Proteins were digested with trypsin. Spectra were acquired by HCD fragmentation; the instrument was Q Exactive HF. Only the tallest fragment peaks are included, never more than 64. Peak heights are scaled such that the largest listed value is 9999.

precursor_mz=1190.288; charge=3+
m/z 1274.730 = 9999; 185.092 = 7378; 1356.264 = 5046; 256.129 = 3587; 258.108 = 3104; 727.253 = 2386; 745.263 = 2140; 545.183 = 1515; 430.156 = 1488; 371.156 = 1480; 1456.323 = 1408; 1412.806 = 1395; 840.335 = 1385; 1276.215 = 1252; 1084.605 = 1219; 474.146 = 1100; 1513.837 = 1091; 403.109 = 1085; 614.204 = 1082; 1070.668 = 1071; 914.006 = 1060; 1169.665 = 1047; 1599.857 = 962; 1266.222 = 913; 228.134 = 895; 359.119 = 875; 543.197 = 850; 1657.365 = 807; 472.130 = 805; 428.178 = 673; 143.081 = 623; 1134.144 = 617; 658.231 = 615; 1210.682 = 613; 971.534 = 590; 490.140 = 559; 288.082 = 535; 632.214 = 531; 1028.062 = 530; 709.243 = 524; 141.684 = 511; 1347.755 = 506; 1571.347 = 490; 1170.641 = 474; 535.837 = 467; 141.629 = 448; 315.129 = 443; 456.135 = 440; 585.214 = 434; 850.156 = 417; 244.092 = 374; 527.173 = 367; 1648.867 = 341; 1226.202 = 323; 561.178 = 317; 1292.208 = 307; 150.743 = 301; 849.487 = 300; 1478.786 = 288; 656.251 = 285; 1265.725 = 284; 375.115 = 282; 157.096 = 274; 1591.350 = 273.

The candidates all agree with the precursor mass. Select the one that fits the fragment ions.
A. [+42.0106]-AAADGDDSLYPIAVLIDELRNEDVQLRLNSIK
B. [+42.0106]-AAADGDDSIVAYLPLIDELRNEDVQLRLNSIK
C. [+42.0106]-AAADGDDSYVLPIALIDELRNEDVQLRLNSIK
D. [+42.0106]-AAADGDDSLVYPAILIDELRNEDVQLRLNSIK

A, namely [+42.0106]-AAADGDDSLYPIAVLIDELRNEDVQLRLNSIK. In terms of matched b and y ions, the counts are 25 for A, 21 for B, 20 for C and 21 for D.

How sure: 0.99
Fragment assignments:
y9: 1070.668
y9^2: 535.837
y14^2: 849.487
y15^2: 914.006
y16^2: 971.534
y17^2: 1028.062
y18^2: 1084.605
y19^2: 1134.144
y20^2: 1169.665
y21^2: 1226.202
y22^2: 1274.730
y23^2: 1356.264
y24^2: 1412.806
y25^2: 1456.323
y26^2: 1513.837
y27^2: 1571.347
y28^2: 1599.857
y29^2: 1657.365
b2: 185.092
b3: 256.129
b4: 371.156
b5: 428.178
b6: 543.197
b7: 658.231
b8: 745.263
y22-H2O^2: 1265.725
y22-NH3^2: 1266.222
y23-NH3^2: 1347.755
y28-NH3^2: 1591.350
y29-NH3^2: 1648.867
b8-H2O: 727.253
b9-H2O: 840.335
a2: 157.096
a3: 228.134
internal-AA: 143.081
internal-NE: 244.092
internal-AAD: 258.108
internal-DGD: 288.082
internal-AADG: 315.129
internal-NED: 359.119
internal-GDDS: 375.115
internal-DGDD: 403.109